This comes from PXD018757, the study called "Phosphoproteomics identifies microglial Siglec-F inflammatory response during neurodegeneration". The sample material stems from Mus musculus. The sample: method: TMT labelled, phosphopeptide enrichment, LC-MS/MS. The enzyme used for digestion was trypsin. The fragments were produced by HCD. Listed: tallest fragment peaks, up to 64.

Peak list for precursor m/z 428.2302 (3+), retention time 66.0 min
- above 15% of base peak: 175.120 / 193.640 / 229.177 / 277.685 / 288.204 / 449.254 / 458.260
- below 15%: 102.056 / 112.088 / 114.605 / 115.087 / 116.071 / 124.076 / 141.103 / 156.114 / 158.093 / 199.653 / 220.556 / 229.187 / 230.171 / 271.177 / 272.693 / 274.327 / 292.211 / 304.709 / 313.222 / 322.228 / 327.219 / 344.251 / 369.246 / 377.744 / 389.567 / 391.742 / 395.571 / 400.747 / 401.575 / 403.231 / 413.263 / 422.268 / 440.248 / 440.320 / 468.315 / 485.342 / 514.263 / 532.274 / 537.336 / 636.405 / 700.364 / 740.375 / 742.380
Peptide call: [+229.1629]-RVS[+79.9663]VEDLR
Reliability: almost certain
Next best: n/a
Modified residues: a TMT 6/10/11-plex tag on the N-terminus and phosphorylation on S3
Elemental formula: C48[13C]4H93N15[15N]O19P
Calculated mass: 1281.6645 Da
Error: +3.3 ppm
Matched intensity: 61%
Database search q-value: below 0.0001
Residues the ladder does not order: S3-V4
Matched peaks: 288.204 (y2), 449.254 (b6-H3PO4^2+), 175.120 (y1), 277.685 (b3-H3PO4^2+), 193.640 (b1^2+), 395.571 (parent-H3PO4^3+), 102.056 (imm. E), 391.742 (b5-H3PO4^2+), 158.093 (y1-NH3), 112.088 (imm. R-NH3), 532.274 (y4), 403.231 (y3), 271.177 (y2-NH3), 468.315 (b2-NH3), 327.219 (b4-H3PO4^2+), 700.364 (y6-H3PO4), 514.263 (y4-H2O), 230.171 (whole tag), 485.342 (b2)